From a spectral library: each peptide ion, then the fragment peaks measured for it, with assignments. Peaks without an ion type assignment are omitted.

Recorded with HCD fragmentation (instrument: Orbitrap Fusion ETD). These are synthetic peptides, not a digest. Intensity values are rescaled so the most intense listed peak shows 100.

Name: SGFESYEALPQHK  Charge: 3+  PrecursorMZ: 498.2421
102.055 | 10 (Imm-E)
110.071 | 36 (Imm-H)
117.066 | 11 (a2)
120.081 | 80 (Imm-F)
129.102 | 23 (y1-H2O)
130.086 | 12 (y1-NH3)
136.076 | 31 (Imm-Y)
145.061 | 15 (b2)
147.113 | 22 (y1)
249.124 | 13 (FE-CO internal)
255.145 | 9 (y4^2)
266.161 | 10 (y2-H2O)
277.117 | 12 (FE internal)
284.171 | 22 (y2)
363.177 | 8 (PQH internal)
364.152 | 8 (FES internal)
493.264 | 8 (y8^2)
509.283 | 100 (y4)
536.772 | 12 (y9^2)
592.292 | 9 (y10-H2O^2)
601.300 | 11 (y10^2)
622.369 | 15 (y5)
665.830 | 9 (y11-H2O^2)
693.410 | 24 (y6)
822.450 | 17 (y7)
Chance of being right: 0.99

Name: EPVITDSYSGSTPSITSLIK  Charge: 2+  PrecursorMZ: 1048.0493
147.113 | 8 (y1)
197.129 | 10 (PV internal)
199.107 | 10 (a2)
215.139 | 9 (IT internal)
227.103 | 12 (b2)
260.196 | 14 (y2)
304.113 | 9 (TDS internal)
308.160 | 15 (b3-H2O)
310.212 | 9 (PVI internal)
326.171 | 30 (b3)
330.167 | 12 (ITD internal)
411.262 | 11 (a4)
417.197 | 8 (ITDS internal)
421.245 | 49 (b4-H2O)
439.255 | 27 (b4)
460.316 | 17 (y4)
522.293 | 54 (b5-H2O)
540.302 | 9 (b5)
561.360 | 32 (y5)
637.322 | 17 (b6-H2O)
724.351 | 24 (b7-H2O)
742.360 | 9 (b7)
858.530 | 85 (y8)
959.582 | 28 (y9)
1103.632 | 61 (y11)
1190.663 | 100 (y12)
1353.731 | 37 (y13)
1440.759 | 34 (y14)
1555.786 | 28 (y15)
1656.827 | 45 (y16)
Chance of being right: 0.99